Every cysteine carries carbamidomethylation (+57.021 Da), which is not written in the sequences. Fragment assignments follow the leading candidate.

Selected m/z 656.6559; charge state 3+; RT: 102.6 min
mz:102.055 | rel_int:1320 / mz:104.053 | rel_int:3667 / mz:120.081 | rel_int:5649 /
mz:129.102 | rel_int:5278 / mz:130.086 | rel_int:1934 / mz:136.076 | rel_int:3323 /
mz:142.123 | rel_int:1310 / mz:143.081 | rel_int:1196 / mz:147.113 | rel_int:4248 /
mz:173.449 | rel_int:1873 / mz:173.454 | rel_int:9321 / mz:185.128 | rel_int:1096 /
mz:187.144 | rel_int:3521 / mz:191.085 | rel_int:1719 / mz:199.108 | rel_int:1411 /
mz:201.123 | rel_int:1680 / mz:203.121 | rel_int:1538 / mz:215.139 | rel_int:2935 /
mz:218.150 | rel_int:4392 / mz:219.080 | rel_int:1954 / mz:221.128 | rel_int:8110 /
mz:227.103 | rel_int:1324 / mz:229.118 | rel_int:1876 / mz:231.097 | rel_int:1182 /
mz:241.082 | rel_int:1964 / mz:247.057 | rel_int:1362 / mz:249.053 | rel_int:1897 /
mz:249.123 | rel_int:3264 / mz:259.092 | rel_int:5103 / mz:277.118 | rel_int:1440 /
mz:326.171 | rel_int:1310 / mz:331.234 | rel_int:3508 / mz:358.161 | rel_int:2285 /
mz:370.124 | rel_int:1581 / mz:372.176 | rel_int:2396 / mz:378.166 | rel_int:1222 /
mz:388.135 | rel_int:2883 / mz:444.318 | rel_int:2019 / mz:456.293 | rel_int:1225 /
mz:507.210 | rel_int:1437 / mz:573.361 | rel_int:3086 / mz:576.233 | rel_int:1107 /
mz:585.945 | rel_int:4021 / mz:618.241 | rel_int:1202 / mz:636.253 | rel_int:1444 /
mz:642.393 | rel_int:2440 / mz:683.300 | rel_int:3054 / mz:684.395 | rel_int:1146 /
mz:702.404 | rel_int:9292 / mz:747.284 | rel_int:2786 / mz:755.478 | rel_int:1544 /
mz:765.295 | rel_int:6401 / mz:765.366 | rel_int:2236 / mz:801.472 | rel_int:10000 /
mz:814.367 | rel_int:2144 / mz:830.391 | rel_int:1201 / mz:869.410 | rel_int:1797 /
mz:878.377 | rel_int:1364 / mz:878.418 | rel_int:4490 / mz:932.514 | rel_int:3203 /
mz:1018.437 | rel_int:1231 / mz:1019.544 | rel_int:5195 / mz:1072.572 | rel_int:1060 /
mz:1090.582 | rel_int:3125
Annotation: [(147.113, "y1+ +K"), (218.150, "y2+ +A"), (331.234, "y3+ +L"), (444.318, "y4+ +I"), (573.361, "y5+ +E"), (702.404, "y6+ +E"), (801.472, "y7+ +V"), (932.514, "y8+ +M"), (1019.544, "y9+ +S"), (1090.582, "y10+ +A"), (249.123, "b2+ +TF"), (378.166, "b3+ +E"), (507.210, "b4+ +E"), (636.253, "b5+ +E"), (765.295, "b6+ +E"), (878.377, "b7+ +I"), (129.102, "y1-H2O+"), (130.086, "y1-NH3+"), (201.123, "y2-NH3+"), (684.395, "y6-H2O+"), (1072.572, "y10-H2O+"), (618.241, "b5-H2O+"), (747.284, "b6-H2O+"), (1018.437, "b9-H2O+"), (221.128, "a2+"), (185.128, "internal IA"), (191.085, "internal SM-CO"), (219.080, "internal SM"), (229.118, "internal VE"), (231.097, "internal EE-CO"), (241.082, "internal EE-H2O"), (259.092, "internal EE"), (277.118, "internal FE"), (358.161, "internal VEE"), (370.124, "internal EEE-H2O"), (372.176, "internal EEI"), (388.135, "internal EEE"), (102.055, "imm. E"), (104.053, "imm. M"), (120.081, "imm. F")]
Call: TFEEEEIASMVEEILAK 0.99
Modified residues: none; Elemental formula: C86H138N18O32S; Calculated monoisotopic mass: 1966.9445 Da; Mass error: +0.7 ppm; Explained intensity: 68%; Bond coverage: 15 of 16; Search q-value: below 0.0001; Source protein: Phenylalanine--tRNA ligase beta subunit (pheT, A0AA86DXI8); Protein's organism: Sulfurospirillum multivorans; Neutral mass: 1966.946 Da

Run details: Species listed for the study: Sulfurospirillum multivorans and Sulfurospirillum cavolei NBRC 109482. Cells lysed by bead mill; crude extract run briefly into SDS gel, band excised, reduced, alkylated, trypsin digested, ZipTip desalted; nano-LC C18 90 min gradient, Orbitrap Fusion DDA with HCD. Recorded for this sample: material: cells; extract: crude extract, short SDS gel cleanup. Proteins were cut into peptides with trypsin. Spectra from Orbitrap Fusion, fragmentation method HCD.